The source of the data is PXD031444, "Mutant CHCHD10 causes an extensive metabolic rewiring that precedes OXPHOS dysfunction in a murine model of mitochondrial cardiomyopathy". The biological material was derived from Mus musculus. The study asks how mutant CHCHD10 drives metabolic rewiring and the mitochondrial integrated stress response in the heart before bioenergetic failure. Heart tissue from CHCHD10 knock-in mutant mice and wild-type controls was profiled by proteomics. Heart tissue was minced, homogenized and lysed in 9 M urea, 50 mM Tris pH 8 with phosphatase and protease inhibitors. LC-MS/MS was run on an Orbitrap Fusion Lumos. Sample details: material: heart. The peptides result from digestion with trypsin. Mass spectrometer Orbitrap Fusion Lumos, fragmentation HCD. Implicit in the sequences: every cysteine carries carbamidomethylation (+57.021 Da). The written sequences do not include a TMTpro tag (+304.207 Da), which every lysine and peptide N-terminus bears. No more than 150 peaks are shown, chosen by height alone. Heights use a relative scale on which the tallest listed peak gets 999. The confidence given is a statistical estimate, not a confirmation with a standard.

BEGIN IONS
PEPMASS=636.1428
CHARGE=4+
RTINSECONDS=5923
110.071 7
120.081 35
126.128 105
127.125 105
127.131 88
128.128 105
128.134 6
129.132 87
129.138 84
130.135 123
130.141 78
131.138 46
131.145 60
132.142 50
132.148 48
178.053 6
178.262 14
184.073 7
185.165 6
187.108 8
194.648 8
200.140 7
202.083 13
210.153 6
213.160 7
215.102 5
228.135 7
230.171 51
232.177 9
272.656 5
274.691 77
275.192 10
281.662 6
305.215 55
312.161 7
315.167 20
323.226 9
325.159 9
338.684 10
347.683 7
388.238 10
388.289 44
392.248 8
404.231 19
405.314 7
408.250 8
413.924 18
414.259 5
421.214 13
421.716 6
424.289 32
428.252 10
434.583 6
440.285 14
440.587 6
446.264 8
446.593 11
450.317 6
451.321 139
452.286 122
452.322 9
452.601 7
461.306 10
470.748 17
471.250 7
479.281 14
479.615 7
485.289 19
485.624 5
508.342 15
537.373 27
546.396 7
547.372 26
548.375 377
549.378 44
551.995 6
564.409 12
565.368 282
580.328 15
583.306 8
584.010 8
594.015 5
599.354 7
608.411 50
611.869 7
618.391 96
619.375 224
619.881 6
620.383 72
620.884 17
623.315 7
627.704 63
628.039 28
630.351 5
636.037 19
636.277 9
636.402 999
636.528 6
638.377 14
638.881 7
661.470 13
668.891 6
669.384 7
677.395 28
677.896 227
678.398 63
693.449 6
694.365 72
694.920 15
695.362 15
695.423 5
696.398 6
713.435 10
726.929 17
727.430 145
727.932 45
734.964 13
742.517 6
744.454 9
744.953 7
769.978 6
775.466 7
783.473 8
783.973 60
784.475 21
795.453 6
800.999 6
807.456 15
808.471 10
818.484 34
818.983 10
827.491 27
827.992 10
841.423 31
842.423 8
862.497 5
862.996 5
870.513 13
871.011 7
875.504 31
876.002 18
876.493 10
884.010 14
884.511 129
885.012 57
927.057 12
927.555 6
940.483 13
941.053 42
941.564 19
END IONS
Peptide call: SSTNLKDVLSNLIPK
How sure: 0.99
Mass error: +2.4 ppm | Intensity explained: 49% | Bonds covered: 13 of 14 | Protein's organism: Mus musculus | Cleavage: one end was not made by the enzyme | Order taken from the database: K6-D7
Fragment assignments:
- reporter ion, 126.128
- reporter ion, 127.125
- reporter ion, 127.131
- reporter ion, 128.128
- reporter ion, 128.134
- reporter ion, 129.132
- reporter ion, 129.138
- reporter ion, 130.135
- reporter ion, 130.141
- reporter ion, 131.138
- reporter ion, 131.145
- reporter ion, 132.142
- reporter ion, 132.148
- int(SN-H2O), 184.073
- int(VL-CO), 185.165
- int(DV-CO), 187.108
- int(NL-CO), 200.140
- int(SN), 202.083
- int(VL), 213.160
- int(DV), 215.102
- int(NL), 228.135
- y_2++, 274.691
- y_2++ isotope, 275.192
- intact tag, 305.215
- int(LSN), 315.167
- b_1, 392.248
- int(LSNL), 428.252
- y_1, 451.321
- y_1 isotope, 452.322
- b_2, 479.281
- int(LK), 546.396
- y_2, 548.375
- y_2 isotope, 549.378
- b_3, 580.328
- b_6-NH3++, 611.869
- b_7-H2O++, 668.891
- b_7-NH3++, 669.384
- b_7++, 677.896
- b_7++ isotope, 678.398
- b_4, 694.365
- b_8++, 727.430
- b_8++ isotope, 727.932
- b_9-NH3++, 775.466
- b_9++, 783.973
- b_9++ isotope, 784.475
- b_5, 807.456
- b_10-H2O++, 818.484
- b_10-H2O++ isotope, 818.983
- b_10++, 827.491
- b_10++ isotope, 827.992
- b_11-H2O++, 875.504
- b_11-H2O++ isotope, 876.002
- b_11++, 884.511
- b_11++ isotope, 885.012
- b_12++, 941.053